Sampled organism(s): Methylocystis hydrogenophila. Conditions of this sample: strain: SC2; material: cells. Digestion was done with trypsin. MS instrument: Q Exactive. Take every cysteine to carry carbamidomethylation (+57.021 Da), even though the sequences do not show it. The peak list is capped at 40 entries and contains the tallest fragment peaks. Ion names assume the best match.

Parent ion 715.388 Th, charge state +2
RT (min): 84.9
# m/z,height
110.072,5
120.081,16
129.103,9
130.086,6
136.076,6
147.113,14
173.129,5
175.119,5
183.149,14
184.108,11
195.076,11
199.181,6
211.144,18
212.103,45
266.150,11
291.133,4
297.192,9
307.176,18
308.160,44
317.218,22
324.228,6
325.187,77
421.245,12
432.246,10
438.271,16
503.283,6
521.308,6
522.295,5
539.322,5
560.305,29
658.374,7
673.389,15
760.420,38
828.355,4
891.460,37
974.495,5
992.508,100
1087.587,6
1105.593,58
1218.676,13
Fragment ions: 147.113 is y_1, 317.218 is y_3, 432.246 is y_4, 503.283 is y_5, 560.305 is y_6, 673.389 is y_7, 760.420 is y_8, 891.460 is y_9, 992.508 is y_10, 1105.593 is y_11, 1218.676 is y_12, 658.374 is y_13 2+, 212.103 is b_2, 325.187 is b_3, 438.271 is b_4, 539.322 is b_5, 129.103 is y_1-H2O, 130.086 is y_1-NH3, 974.495 is y_10-H2O, 1087.587 is y_11-H2O, 195.076 is b_2-NH3, 307.176 is b_3-H2O, 308.160 is b_3-NH3, 421.245 is b_4-NH3, 521.308 is b_5-H2O, 522.295 is b_5-NH3, 184.108 is a_2, 297.192 is a_3, 183.149 is int. PL-CO, 211.144 is int. PL, 324.228 is int. PLL
Sequence: NPLLTMSIGADGLK (confidence 99%)
PTMs: none
Theoretical neutral mass: 1428.7647 Da
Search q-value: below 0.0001
Stretches of unproven order: G12-L13